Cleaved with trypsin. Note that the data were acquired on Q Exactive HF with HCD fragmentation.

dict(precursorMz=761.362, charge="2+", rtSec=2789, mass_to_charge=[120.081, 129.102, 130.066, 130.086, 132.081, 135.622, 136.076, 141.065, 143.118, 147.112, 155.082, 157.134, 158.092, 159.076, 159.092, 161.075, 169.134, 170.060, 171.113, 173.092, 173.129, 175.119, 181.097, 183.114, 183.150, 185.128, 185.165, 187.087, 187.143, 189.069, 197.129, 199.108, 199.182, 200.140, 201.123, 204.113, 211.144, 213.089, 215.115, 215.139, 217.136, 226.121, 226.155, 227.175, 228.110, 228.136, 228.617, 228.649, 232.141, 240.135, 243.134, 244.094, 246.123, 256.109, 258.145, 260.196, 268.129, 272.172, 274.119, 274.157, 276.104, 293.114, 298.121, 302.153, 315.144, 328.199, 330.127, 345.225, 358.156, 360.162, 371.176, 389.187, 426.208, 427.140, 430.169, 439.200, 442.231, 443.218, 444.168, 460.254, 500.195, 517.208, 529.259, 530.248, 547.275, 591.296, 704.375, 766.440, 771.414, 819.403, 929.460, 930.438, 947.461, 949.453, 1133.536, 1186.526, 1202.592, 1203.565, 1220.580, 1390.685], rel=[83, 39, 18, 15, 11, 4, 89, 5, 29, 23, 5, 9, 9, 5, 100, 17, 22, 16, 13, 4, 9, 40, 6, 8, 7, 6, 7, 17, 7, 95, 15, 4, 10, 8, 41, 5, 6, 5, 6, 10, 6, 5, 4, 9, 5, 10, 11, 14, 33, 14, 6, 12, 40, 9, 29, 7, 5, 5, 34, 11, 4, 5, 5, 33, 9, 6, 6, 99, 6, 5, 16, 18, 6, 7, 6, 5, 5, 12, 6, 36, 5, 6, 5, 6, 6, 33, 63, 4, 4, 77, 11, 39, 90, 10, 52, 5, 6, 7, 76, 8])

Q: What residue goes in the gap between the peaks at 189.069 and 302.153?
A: The step is 113.084; leucine or isoleucine (L/I) has residue mass 113.084 and matches it.

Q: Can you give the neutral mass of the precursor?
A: By the relation M = (m/z − 1.00728) × 2, M is 1520.709 Da.

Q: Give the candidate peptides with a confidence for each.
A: MGISWQDLMDLGR
Probability correct: 99%
Other contenders: none in contention

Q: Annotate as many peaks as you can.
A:
W immonium 159.092
y3+ 345.225
b2+ 189.069
y8+ 947.461
y7+ 819.403
y10+ 1220.580
y6+ 704.375
y9+ 1133.536
int(IS) 201.123
y1+ 175.119
int(SW-CO) 246.123
y8-NH3+ 930.438
y4+ 460.254
int(SW) 274.119
y5+ 591.296
b3+ 302.153
y2+ 232.141
int(GIS) 258.145
int(GI-CO) 143.118
b4+ 389.187
a2+ 161.075
b4-H2O+ 371.176
int(GIS-H2O) 240.135
int(GI) 171.113
int(QD) 244.094
a3+ 274.157
y8-H2O+ 929.460
int(WQ) 315.144
y1-NH3+ 158.092
int(IS-CO) 173.129
int(SW-H2O) 256.109
y12+ 1390.685
int(IS-H2O) 183.114
y2-NH3+ 215.115
int(WQD) 430.169
y3-NH3+ 328.199
int(SWQD) 517.208
int(DLM) 360.162

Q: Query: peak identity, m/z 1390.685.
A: m/z 1390.685 corresponds to y12+, i.e. the last 12 residues (GISWQDLMDLGR), charge 1+.